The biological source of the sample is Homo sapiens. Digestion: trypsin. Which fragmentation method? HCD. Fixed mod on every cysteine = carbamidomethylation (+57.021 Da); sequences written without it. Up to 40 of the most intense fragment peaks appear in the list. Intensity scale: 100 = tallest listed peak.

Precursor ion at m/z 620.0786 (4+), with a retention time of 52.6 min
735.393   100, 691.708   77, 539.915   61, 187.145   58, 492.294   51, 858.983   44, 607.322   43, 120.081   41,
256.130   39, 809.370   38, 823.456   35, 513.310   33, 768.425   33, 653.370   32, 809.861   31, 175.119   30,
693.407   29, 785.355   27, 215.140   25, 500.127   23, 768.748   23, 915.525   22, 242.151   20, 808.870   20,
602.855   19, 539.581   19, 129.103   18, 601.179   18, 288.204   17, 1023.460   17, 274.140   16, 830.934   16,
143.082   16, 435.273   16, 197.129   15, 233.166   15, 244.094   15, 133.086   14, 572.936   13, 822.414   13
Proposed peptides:
1. SSVMDGAIASGVSKFATLSLHDRK, strong
Modifications: none
Theoretical neutral mass: 2476.2744 Da
Mass error: +4.4 ppm
Backbone bonds with an ion: 7 of 23
Protein match: WD repeat-containing protein 20 (WDR20, Q8TBZ3)
Protein positions: 447-470
Measured neutral mass: 2476.285 Da
Residues the ladder does not order: G6-A7, S10-K24
Assignments: 823.456 is y15 2+; 858.983 is y16 2+; 915.525 is y17 2+; 653.370 is y19 3+; 691.708 is y20 3+; 735.393 is y21 3+; 768.425 is y22 3+; 274.140 is b3; 129.103 is y1-H2O; 256.130 is b3-H2O; 242.151 is internal GAI; 244.094 is internal DGA; 120.081 is immonium F